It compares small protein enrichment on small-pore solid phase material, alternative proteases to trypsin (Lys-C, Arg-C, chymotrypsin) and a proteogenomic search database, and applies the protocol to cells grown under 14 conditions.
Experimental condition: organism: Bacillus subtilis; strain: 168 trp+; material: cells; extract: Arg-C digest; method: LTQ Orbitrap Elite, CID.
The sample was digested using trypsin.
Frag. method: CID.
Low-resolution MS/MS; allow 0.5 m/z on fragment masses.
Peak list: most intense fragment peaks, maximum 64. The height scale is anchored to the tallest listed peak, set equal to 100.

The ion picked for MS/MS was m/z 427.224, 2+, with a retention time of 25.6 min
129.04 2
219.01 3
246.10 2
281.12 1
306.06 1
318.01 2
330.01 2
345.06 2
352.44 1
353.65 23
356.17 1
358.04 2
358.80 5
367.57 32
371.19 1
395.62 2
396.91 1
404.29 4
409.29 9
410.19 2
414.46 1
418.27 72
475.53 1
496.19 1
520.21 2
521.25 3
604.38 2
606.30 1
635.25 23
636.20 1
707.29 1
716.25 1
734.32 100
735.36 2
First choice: KAGTYNVT
Probability: 95%
Modified residues: none; Chemical formula: C37H60N10O13; Cleavages seen: 3 of 7; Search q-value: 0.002; Cleavage: one end was not made by the enzyme; Residues whose order the peaks leave open: K1-Y5
Assignments: 219.01 [y2], 358.80 [b7-H2O++], 367.57 [b7++], 418.27 [precursor-H2O++], 521.25 [b5], 635.25 [b6], 734.32 [b7], 735.36 [b7 isotope]